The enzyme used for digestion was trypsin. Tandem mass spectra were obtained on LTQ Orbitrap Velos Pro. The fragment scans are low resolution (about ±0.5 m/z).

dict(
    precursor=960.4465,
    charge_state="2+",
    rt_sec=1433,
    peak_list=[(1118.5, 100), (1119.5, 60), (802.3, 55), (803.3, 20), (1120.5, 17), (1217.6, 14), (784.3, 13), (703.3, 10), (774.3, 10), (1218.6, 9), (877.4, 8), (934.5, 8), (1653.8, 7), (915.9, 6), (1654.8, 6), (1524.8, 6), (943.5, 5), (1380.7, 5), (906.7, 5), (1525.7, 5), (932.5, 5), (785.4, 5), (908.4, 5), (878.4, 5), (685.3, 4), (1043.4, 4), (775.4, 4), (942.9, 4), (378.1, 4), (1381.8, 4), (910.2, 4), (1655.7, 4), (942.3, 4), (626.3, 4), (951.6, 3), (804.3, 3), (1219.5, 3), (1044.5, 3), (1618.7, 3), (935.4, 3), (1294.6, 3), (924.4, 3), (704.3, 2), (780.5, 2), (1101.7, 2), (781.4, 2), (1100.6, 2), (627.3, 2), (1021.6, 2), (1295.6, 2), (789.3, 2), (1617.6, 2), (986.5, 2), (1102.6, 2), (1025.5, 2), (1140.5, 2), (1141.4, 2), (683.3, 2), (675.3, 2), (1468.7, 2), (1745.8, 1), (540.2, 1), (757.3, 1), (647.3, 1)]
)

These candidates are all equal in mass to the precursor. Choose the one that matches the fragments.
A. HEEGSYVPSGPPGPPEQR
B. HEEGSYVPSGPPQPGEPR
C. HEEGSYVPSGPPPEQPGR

A, peptide HEEGSYVPSGPPGPPEQR. Compare the matched b and y ions: 20 for A, 17 for B and 17 for C.

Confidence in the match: secure, 99%
Annotation:
m/z 1118.5: y11
m/z 1119.5: y11 isotope
m/z 802.3: b7
m/z 803.3: b7 isotope
m/z 1217.6: y12
m/z 784.3: b7-H2O
m/z 703.3: b6
m/z 774.3: a7
m/z 1218.6: y12 isotope
m/z 877.4: y8
m/z 934.5: y9
m/z 1653.8: y16
m/z 1654.8: y16 isotope
m/z 1524.8: y15
m/z 1380.7: y13
m/z 1525.7: y15 isotope
m/z 785.4: b7-H2O isotope
m/z 878.4: y8 isotope
m/z 685.3: b6-H2O
m/z 1043.4: b10
m/z 378.1: b3-H2O
m/z 1381.8: y13 isotope
m/z 626.3: y5
m/z 951.6: precursor-H2O++
m/z 1044.5: b10 isotope
m/z 935.4: y9 isotope
m/z 1294.6: b13
m/z 704.3: b6 isotope
m/z 780.5: y7
m/z 1101.7: y11-NH3
m/z 1100.6: y11-H2O
m/z 1021.6: y10
m/z 1295.6: b13 isotope
m/z 1102.6: y11-NH3 isotope
m/z 1025.5: b10-H2O
m/z 1140.5: b11
m/z 683.3: y6
m/z 1745.8: b17
m/z 540.2: b5